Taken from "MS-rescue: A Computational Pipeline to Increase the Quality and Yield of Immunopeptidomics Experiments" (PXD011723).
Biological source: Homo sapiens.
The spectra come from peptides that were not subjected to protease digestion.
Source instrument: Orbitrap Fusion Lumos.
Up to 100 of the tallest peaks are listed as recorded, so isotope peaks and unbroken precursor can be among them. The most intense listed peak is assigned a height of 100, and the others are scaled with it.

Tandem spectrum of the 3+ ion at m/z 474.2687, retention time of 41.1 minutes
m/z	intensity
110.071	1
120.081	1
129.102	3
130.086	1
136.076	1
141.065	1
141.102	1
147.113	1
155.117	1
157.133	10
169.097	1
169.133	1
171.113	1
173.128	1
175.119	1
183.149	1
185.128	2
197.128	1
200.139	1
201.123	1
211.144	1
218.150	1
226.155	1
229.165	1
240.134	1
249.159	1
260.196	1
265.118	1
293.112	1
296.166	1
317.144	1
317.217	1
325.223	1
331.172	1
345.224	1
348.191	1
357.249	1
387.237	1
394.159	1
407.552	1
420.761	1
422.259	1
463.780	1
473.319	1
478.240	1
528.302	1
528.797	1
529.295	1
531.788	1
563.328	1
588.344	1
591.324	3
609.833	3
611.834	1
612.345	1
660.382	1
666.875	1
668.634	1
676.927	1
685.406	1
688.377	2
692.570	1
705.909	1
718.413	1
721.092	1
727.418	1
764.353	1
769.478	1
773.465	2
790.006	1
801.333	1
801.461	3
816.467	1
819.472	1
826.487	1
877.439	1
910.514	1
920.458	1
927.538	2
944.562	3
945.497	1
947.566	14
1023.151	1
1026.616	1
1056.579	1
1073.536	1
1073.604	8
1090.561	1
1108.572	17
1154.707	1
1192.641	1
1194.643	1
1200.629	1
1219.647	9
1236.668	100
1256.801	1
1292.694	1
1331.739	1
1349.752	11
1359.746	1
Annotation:
y1 147.113
y2 218.150
y3 317.217
y5 588.344
y7²⁺ 422.259
y8 944.562
y9 1073.604
y10 1236.668
y11 1349.752
b2 185.128
b3 348.191
y1-H2O 129.102
y1-NH3 130.086
y2-H2O 200.139
y2-NH3 201.123
y6-NH3 727.418
y7-NH3 826.487
y8-NH3 927.538
y8-H2O²⁺ 463.780
y9-NH3 1056.579
y9-H2O²⁺ 528.302
y9-NH3²⁺ 528.797
y10-NH3 1219.647
y10-H2O²⁺ 609.833
y11-H2O 1331.739
a2 157.133
internal VA 171.113
internal YE-CO 265.118
internal YE 293.112
internal YET 394.159
Y immonium 136.076
y9-NH3²⁺ M+1 529.295
Peptide call: AIYETVRDRVAK (0.90)
Formula: C62H105N19O19 | Monoisotopic mass: 1419.7834 Da | Error: +0.6 ppm | Explained intensity: 73% | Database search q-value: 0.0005 | Neutral mass: 1419.784 Da